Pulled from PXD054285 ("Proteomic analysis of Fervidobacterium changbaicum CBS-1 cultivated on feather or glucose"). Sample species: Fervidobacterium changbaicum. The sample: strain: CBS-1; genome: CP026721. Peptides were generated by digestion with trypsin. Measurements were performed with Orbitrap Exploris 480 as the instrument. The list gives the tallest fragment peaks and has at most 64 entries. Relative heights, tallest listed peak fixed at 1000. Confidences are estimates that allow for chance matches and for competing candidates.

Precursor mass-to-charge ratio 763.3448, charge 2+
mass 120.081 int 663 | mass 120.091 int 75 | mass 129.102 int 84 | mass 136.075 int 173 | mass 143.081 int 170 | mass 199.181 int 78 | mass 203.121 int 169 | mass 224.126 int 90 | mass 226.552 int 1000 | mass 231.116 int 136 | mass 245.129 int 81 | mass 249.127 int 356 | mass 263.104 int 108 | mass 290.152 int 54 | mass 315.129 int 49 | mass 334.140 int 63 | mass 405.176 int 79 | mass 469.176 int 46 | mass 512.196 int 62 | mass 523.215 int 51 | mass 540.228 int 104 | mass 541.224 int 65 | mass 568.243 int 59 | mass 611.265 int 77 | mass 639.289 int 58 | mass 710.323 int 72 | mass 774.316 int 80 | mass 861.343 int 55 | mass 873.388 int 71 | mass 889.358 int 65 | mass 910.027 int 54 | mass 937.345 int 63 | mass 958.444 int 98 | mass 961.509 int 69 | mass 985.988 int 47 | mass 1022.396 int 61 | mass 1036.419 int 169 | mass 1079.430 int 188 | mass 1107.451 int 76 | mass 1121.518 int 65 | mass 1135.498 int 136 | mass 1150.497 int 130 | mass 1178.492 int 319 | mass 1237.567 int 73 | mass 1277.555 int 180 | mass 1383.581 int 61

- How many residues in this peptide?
  14 residues long.

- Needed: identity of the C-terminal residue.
  Valine, written V.

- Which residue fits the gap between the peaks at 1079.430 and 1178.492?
  That is a gap of 99.062, so it matches valine (V) (residue mass 99.068).

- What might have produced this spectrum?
  AAFDYAMDHGVVMV, secure, 99%

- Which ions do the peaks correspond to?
  249.127 (y2); 958.444 (y9); 1121.518 (y10); 1383.581 (y12); 143.081 (b2); 290.152 (b3); 405.176 (b4); 568.243 (b5); 639.289 (b6); 1022.396 (b9); 1079.430 (b10); 1178.492 (b11); 1277.555 (b12); 231.116 (y2-H2O); 1150.497 (a11); 263.104 (internal FD); 334.140 (internal AFD); 120.081 (immonium F); 136.075 (immonium Y)

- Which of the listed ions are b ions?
  b2, b3, b4, b5, b6, b9, b10, b11 and b12.

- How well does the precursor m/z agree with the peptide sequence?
  +0.6 ppm, based on a calculated m/z of 763.3443.

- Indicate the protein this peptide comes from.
  Peptidase S8 (CBS1_04240, A0ABX5QRB4), residues 302 to 315.